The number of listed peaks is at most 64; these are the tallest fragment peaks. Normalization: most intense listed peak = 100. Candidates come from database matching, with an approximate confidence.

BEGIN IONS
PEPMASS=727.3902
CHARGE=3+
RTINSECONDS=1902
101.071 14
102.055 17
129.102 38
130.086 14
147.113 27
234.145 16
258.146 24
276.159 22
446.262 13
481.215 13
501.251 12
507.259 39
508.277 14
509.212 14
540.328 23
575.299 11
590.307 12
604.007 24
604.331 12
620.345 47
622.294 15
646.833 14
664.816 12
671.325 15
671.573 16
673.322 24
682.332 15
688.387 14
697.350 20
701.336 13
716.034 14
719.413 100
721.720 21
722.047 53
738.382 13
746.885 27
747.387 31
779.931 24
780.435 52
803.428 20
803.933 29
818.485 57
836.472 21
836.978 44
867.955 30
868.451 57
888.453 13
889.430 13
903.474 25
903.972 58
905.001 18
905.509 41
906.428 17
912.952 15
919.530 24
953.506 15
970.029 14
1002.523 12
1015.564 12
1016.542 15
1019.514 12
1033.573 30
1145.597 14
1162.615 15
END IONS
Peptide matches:
* GGQEHLGRPVFNTVLEAVEK - 99%
Modifications: none
Molecular formula: C96H154N28O30
Bond coverage: 12 of 19
Protein: Succinate--CoA ligase [ADP-forming] subunit alpha (sucD, F0RCP9)
Location: 44-63
Species: Cellulophaga lytica
Peak assignments:
101.071: immonium Q
102.055: immonium E
129.102: y1-H2O
130.086: y1-NH3
147.113: y1
258.146: y2-H2O
276.159: y2
446.262: y4
481.215: a5
507.259: b10-H2O++
509.212: b5
575.299: y5
622.294: b6
646.833: b12++
688.387: y6
697.350: b13++
721.720: prec-NH3+++
738.382: b14-NH3++
746.885: b14++
747.387: b14++ isotope
779.931: y14++
803.428: b15++
803.933: b15++ isotope
836.472: y15++
867.955: b16++
868.451: b16++ isotope
903.474: b17++
905.001: y16++
1033.573: y18++

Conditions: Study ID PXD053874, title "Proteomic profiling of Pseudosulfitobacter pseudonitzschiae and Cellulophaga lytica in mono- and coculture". The study covers Cellulophaga lytica and Pseudosulfitobacter pseudonitzschiae. The sample: material: cells from agar colonies; medium: RMAR agar (1.2% agar). Cleaved with trypsin. Tandem mass spectra were obtained on Orbitrap Exploris 480 by means of HCD fragmentation.